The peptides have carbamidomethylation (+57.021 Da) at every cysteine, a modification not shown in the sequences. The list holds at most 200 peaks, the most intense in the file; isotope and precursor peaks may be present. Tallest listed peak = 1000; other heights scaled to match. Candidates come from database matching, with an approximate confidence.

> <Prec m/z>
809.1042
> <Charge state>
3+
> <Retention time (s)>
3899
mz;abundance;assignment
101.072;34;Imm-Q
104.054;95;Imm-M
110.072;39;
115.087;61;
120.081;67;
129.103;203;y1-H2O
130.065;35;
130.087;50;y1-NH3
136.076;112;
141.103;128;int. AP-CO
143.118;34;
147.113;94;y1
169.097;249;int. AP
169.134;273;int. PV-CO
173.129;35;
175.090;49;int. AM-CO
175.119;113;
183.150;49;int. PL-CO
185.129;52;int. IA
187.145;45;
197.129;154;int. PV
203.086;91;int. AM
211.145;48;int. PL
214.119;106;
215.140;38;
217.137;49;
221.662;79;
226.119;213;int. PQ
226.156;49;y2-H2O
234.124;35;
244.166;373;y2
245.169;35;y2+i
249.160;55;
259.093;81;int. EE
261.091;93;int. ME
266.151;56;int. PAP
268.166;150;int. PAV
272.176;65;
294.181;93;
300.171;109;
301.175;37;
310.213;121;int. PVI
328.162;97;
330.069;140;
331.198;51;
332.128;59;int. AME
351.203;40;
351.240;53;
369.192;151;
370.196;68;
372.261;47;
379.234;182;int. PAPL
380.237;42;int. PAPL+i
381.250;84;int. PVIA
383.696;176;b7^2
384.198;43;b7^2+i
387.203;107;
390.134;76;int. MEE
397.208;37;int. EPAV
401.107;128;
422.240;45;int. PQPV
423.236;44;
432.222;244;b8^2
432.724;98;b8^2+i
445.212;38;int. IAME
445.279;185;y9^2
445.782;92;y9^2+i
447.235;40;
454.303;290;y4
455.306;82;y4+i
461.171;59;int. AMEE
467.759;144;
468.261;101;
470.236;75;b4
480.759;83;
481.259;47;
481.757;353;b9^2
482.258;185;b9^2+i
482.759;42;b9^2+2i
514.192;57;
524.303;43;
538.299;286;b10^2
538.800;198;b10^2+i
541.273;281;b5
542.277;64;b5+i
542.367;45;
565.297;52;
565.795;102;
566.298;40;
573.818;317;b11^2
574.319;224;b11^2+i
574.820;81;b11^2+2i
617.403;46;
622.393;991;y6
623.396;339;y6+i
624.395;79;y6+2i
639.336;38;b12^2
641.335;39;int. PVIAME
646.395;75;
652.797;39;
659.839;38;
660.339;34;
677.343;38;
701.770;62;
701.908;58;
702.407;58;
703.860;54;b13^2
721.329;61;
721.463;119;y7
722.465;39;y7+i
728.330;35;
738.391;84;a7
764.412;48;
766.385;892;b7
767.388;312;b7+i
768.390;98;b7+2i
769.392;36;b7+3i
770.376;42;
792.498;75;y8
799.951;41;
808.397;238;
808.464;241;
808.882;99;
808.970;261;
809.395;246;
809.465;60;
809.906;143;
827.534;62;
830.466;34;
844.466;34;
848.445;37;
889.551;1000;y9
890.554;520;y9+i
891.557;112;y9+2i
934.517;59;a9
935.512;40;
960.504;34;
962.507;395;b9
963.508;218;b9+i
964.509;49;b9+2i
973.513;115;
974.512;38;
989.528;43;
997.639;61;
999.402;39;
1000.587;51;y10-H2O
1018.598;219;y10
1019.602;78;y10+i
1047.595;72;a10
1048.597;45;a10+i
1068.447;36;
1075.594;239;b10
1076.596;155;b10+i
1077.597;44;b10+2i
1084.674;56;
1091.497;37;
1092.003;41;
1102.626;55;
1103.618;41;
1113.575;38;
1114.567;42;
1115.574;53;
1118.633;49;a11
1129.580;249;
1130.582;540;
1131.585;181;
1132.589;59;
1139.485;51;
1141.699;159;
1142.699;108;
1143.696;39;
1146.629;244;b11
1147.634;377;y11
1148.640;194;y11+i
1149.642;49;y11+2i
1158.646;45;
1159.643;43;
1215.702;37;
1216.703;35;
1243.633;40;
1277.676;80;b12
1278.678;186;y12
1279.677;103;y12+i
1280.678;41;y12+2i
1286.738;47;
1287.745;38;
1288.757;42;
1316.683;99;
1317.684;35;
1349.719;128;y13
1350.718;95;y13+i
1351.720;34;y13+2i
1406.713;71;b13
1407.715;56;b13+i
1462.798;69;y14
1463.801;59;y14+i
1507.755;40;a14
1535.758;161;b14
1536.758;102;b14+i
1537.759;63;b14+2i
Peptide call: RSPEAPQPVIAMEEPAVPAPLPK via the M+1 peak
ID confidence: 90%
Alternative assignments: none close
Modified residues: none; Formula: C109H178N28O32S; Share of listed intensity explained: 67%; Cleavages seen: 16 of 22; Source protein: Hematopoietic lineage cell-specific protein (HCLS1, P14317); Organism: Homo sapiens; Neutral mass: 2424.291 Da (M+1 peak); Order not fixed by the main ion series: R1-E4, P6-Q7, P18-A19, P20-L21

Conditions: Sample source (organism): Homo sapiens. Conditions of this sample: material: kidney tissue; method: LC-MS/MS, Q Exactive HF. Digest: trypsin. Which fragmentation method? HCD.